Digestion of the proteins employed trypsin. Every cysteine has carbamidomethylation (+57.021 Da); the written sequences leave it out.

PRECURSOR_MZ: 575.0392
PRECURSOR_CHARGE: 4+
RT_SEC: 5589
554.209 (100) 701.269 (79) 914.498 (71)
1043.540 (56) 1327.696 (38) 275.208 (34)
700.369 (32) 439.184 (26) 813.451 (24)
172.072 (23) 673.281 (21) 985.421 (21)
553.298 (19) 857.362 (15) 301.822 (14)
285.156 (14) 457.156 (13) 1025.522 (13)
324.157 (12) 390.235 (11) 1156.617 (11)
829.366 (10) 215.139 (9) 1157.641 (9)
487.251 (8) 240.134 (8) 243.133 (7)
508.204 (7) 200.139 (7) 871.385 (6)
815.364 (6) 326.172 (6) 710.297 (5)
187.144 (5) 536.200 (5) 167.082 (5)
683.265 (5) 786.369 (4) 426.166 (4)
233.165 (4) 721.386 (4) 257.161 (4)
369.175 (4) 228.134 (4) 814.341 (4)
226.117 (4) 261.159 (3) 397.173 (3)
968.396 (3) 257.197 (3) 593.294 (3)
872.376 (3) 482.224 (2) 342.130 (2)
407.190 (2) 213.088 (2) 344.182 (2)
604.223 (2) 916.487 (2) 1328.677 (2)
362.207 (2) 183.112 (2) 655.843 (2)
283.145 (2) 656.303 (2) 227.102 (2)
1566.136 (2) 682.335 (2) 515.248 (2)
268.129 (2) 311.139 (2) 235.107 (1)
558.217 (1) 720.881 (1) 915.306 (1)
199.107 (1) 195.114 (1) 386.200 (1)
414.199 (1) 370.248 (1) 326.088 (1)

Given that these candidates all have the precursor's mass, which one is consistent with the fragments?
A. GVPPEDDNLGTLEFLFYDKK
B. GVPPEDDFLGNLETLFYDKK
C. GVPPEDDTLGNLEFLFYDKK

GVPPEDDFLGNLETLFYDKK, candidate B.

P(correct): 99%
What each peak is: 257.20 y(2)-H2O+; 275.21 y(2)+; 285.16 LGN internal; 324.16 PPE internal; 326.17 LET-H2O internal; 342.13 PED internal; 344.18 LET internal; 362.21 TLF internal; 390.24 y(3)+; 407.19 YDK internal; 414.20 GNLE internal; 426.17 FYD internal; 439.18 PPED internal; 457.16 PEDD internal; 553.30 y(4)+; 554.21 PPEDD internal; 604.22 PEDDF internal; 655.84 y(11)-NH3++; 700.37 y(5)+; 710.30 b(7)+; 720.88 y(12)++; 813.45 y(6)+; 857.36 b(8)+; 914.50 y(7)+; 1025.52 y(8)-H2O+; 1043.54 y(8)+; 1156.62 y(9)+; 1327.70 y(11)+